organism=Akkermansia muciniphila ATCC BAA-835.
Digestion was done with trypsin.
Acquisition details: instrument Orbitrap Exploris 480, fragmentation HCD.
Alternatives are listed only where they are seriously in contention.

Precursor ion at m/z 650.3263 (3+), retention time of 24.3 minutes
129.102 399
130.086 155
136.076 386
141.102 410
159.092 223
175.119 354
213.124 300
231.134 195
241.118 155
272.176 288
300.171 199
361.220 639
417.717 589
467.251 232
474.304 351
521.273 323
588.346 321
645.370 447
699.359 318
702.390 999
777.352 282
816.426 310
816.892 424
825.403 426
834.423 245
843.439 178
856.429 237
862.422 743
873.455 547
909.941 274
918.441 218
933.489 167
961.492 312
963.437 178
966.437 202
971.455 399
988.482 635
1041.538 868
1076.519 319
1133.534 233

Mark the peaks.
702.390,y7
862.422,b6
361.220,y3
988.482,y10
873.455,y9
645.370,y6
825.403,y15²⁺
816.892,y15-NH3²⁺
971.455,y10-NH3
136.076,immonium Y
175.119,y1
474.304,y4
588.346,y5
1076.519,b8
699.359,b5
961.492,b7
816.426,y8
272.176,a2
834.423,a6
856.429,y9-NH3
1133.534,b9
159.092,immonium W
918.441,y16²⁺
300.171,b2
933.489,a7

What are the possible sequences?
LWNREYVDGNGGNISVR 0.99